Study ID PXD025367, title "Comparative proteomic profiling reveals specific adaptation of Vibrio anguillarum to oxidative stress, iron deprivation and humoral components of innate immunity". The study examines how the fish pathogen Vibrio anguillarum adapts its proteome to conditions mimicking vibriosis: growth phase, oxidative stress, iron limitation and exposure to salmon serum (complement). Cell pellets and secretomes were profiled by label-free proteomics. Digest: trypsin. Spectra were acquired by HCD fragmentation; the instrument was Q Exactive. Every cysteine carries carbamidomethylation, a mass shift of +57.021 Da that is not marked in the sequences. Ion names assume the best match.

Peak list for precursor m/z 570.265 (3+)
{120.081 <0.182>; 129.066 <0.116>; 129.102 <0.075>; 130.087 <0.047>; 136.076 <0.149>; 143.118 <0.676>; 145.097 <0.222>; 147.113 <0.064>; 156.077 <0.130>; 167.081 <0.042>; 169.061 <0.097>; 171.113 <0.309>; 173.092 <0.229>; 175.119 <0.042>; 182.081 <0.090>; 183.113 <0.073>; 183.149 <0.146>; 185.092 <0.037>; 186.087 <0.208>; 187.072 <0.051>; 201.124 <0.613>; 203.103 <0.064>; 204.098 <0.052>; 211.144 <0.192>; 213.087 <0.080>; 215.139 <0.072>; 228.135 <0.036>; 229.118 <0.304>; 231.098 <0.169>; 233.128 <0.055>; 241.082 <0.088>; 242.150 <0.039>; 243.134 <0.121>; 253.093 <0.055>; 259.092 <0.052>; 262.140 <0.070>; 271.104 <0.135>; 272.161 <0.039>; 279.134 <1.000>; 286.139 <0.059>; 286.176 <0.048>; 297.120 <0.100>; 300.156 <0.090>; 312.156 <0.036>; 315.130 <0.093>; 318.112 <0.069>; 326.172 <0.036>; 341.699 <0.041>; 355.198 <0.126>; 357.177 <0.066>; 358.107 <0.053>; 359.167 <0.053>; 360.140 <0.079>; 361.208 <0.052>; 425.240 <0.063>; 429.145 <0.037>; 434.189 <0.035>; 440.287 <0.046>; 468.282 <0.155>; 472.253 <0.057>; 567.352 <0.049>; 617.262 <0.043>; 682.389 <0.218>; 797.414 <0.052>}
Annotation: 136.08 Imm-Y, 143.12 a2, 171.11 b2, 182.08 y1, 242.15 int(AVA), 272.16 a3, 279.13 y2, 286.14 int(DAV), 297.12 int(EGQ-H2O), 300.16 b3, 315.13 int(EGQ), 318.11 int(MDA), 357.18 int(DAVA), 360.14 int(TEE), 617.26 b6
Sequence: GLEMDAVAVTEEGQPY
Reliability: low, 45%
Runners-up: none close
Measured neutral mass: 1707.773 Da